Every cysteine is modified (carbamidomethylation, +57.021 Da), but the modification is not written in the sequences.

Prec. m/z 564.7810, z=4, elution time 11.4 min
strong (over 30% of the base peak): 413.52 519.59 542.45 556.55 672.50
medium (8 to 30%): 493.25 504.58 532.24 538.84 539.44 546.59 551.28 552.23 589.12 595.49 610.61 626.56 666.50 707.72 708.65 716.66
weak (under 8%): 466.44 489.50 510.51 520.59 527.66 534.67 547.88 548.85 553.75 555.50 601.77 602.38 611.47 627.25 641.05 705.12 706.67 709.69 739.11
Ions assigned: y4 at 595.49 | y6(2+) at 413.52 | y8(2+) at 519.59 | y10(2+) at 641.05 | y15(3+) at 626.56 | y16(3+) at 672.50 | b4 at 493.25 | b10(2+) at 610.61 | b12(2+) at 716.66
Proposed sequence: NQHLINQQKDPDTEEYRK
Match confidence: 0.99
Modified residues: none
Theoretical neutral mass: 2255.0931 Da
From protein: Nucleoprotein TPR (Tpr, F1MA98)
Position in protein: 1339-1356
Observed mass: 2255.095 Da
Order not fixed by the main ion series: N1-Q2, I5-Q8, K9-D10, P11-D12, T13-E14, E15-K18

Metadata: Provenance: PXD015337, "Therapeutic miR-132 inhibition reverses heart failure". Biological source: Rattus norvegicus. Sample details: material: neonatal rat cardiomyocytes, membrane protein fraction. Digestion: trypsin. Note that the instrument was Orbitrap Fusion Lumos. Low-resolution MS/MS; allow 0.5 m/z on fragment masses.